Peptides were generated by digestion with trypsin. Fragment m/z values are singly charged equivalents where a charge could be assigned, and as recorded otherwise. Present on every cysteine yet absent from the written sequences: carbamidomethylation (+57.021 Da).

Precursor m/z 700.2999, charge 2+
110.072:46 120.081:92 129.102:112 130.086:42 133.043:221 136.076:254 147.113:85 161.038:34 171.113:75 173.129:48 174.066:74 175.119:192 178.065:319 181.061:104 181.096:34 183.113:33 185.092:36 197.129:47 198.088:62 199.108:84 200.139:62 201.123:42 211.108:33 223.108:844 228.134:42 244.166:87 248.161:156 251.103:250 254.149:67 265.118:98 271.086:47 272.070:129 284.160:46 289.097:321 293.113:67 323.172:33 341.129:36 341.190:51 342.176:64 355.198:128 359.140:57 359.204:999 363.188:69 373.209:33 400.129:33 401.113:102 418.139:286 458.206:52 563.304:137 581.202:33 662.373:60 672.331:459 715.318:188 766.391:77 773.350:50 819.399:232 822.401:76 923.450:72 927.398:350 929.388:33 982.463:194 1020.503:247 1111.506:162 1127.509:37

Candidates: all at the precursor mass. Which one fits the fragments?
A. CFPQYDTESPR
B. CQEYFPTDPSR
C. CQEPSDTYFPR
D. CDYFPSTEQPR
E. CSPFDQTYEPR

B, that is, CQEYFPTDPSR.

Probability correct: 99%
Fragment assignments: immonium F (120.081); a1 (133.043); immonium Y (136.076); internal PT-CO (171.113); y1 (175.119); internal PT-H2O (181.096); internal PS (185.092); internal PT (199.108); internal EY-CO (265.118); b2-H2O (271.086); b2-NH3 (272.070); b2 (289.097); internal EY (293.113); y3-H2O (341.190); y3-NH3 (342.176); y3 (359.204); b3-H2O (400.129); b3-NH3 (401.113); b3 (418.139); b4 (581.202); y6 (672.331); y7 (819.399); y8 (982.463); y9 (1111.506)